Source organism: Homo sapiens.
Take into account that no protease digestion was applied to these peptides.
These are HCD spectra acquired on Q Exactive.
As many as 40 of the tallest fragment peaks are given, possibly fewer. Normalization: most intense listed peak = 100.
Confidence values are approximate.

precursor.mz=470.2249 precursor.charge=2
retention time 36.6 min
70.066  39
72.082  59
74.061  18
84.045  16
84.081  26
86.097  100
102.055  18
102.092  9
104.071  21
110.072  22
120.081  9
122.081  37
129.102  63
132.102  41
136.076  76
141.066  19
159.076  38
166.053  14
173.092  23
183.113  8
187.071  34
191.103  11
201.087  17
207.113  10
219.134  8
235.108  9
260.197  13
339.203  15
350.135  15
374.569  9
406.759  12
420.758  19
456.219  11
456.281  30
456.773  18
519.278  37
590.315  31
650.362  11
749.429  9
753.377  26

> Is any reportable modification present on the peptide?
None.

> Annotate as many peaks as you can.
| m/z | ion |
|---|---|
| 86.097 | imm. L/I |
| 136.076 | imm. Y |
| 132.102 | y1 |
| 159.076 | a2 |
| 519.278 | y5 |
| 187.071 | b2 |
| 590.315 | y6 |
| 84.081 | imm. K-NH3 |
| 753.377 | y7 |
| 102.055 | imm. E |
| 84.045 | imm. E-H2O |
| 350.135 | b3 |
| 260.197 | y2 |
| 207.113 | internal YA-CO |
| 235.108 | internal YA |

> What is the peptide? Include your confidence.
GEYAGSDKL - near certain, 99%

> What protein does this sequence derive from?
DENN domain-containing protein 1A (DENND1A, Q8TEH3), residues 392 to 400.